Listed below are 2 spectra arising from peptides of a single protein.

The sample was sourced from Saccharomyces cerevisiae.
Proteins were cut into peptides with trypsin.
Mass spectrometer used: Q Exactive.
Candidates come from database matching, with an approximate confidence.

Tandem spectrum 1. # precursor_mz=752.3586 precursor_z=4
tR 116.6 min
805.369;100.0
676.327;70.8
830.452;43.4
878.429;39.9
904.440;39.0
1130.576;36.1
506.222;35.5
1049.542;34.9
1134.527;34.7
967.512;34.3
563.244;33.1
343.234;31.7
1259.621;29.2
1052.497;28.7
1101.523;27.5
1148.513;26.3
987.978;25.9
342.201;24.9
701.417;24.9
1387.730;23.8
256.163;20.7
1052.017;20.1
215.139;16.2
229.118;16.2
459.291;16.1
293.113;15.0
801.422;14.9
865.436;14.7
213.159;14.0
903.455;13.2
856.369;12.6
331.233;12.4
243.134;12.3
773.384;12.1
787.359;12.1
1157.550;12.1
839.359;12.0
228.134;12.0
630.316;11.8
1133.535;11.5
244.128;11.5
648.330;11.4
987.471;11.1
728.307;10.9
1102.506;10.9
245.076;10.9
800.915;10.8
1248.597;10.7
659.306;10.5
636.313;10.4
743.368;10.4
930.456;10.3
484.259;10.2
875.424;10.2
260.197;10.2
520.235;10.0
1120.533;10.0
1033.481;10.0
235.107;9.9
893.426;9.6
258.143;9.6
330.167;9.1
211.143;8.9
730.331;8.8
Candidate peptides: {"KDFDGIEVEDEENVKEYHEIEQAIK": "99%"}
Peak labels: 260.197 = y2, 331.233 = y3, 459.291 = y4, 701.417 = y6, 830.452 = y7, 967.512 = y8, 484.259 = y8++, 1130.576 = y9, 1259.621 = y10, 630.316 = y10++, 1387.730 = y11, 800.915 = y13++, 865.436 = y14++, 987.471 = y16++, 1101.523 = y18++, 244.128 = b2, 506.222 = b4, 563.244 = b5, 676.327 = b6, 805.369 = b7, 904.440 = b8, 1033.481 = b9, 1148.513 = b10, 342.201 = y6-H2O++, 1157.550 = y19-NH3++, 659.306 = b6-NH3, 787.359 = b7-H2O, 648.330 = a6, 215.139 = IE-CO internal, 229.118 = EV internal, 243.134 = IE internal, 245.076 = ED internal, 258.143 = KE internal, 293.113 = EY internal, 801.422 = y13++ iso1, 987.978 = y16++ iso1

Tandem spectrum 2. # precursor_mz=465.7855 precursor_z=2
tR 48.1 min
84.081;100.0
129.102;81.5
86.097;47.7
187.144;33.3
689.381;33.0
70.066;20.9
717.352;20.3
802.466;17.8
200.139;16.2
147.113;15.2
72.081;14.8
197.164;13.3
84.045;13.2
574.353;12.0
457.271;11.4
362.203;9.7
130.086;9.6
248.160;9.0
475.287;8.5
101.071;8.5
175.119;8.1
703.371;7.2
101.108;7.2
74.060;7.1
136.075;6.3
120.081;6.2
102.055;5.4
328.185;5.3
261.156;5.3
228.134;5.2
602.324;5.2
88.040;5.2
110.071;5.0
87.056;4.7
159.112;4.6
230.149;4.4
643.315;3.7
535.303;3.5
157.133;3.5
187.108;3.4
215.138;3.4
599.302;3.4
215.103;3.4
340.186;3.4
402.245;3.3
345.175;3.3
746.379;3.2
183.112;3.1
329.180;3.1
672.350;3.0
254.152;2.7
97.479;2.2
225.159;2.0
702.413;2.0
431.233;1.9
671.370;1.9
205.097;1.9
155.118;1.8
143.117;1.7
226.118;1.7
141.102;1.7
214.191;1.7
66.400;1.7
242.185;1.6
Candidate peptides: {"KIDVLNTK": "99%"}
Peak labels: 147.113 = y1, 248.160 = y2, 362.203 = y3, 475.287 = y4, 574.353 = y5, 689.381 = y6, 802.466 = y7, 242.185 = b2, 129.102 = y1-H2O, 130.086 = y1-NH3, 230.149 = y2-H2O, 345.175 = y3-NH3, 671.370 = y6-H2O, 672.350 = y6-NH3, 225.159 = b2-NH3, 340.186 = b3-NH3, 101.108 = a1, 214.191 = a2, 457.271 = parent-NH3++, 328.185 = IDV internal, 329.180 = LNT internal, 72.081 = imm(V), 74.060 = imm(T), 84.081 = imm(K-NH3), 86.097 = imm(L/I), 87.056 = imm(N), 88.040 = imm(D)

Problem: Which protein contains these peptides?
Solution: ATP-dependent RNA helicase DOB1 (MTR4, P47047).

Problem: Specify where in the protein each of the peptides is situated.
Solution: KDFDGIEVEDEENVKEYHEIEQAIK (630-654), KIDVLNTK (827-834).

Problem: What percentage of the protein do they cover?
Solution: 33 of 1073 amino acid residues (3%).